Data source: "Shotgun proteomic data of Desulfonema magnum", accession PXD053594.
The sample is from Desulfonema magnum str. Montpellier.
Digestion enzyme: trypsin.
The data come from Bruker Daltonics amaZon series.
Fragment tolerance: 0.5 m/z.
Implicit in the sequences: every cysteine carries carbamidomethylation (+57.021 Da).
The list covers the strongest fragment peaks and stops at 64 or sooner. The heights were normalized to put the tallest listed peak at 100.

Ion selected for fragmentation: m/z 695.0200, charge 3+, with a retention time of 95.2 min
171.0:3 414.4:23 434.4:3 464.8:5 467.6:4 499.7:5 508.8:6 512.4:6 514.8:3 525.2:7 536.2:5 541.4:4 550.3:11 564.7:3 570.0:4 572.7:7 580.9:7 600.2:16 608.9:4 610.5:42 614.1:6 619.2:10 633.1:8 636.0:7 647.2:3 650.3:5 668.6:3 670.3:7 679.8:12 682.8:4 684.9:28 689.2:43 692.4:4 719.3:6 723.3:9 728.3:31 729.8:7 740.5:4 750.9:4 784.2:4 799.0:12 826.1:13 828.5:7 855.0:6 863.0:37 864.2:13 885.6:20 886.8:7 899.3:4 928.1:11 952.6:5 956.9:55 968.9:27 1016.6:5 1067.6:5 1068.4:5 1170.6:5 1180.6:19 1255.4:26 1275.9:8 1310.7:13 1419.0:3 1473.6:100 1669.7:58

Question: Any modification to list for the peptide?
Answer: No, none to report.

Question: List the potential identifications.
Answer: AVGMGACHPSVMGMSPVPAVK
Estimated confidence: very strong, 99%

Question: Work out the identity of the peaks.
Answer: y4 = 414.4; y6 = 610.5; y8 = 828.5; y9 = 885.6; y10 = 1016.6; y10^2 = 508.8; y13^2 = 650.3; y15^2 = 799.0; y17^2 = 863.0; y19^2 = 956.9; b2 = 171.0; b7 = 647.2; b8 = 784.2; b11 = 1067.6; b12^2 = 600.2; b13 = 1255.4; b15 = 1473.6; b17 = 1669.7; b20^2 = 968.9; b12-H2O = 1180.6; b14-H2O^2 = 684.9; b15-H2O^2 = 728.3; p-H2O^3 = 689.2

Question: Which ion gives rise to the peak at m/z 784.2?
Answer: It is b8 at m/z 784.2: the first 8 residues (AVGMGACH), charge 1+.

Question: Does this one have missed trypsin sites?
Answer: No, none.

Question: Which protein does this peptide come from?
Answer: Acetyl-CoA acetyltransferase (thlA2, A0A975BKY1), residues 459 to 479.

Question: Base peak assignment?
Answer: Peak at m/z 1473.6, assigned b15: the first 15 residues (AVGMGACHPSVMGMS), charge 1+.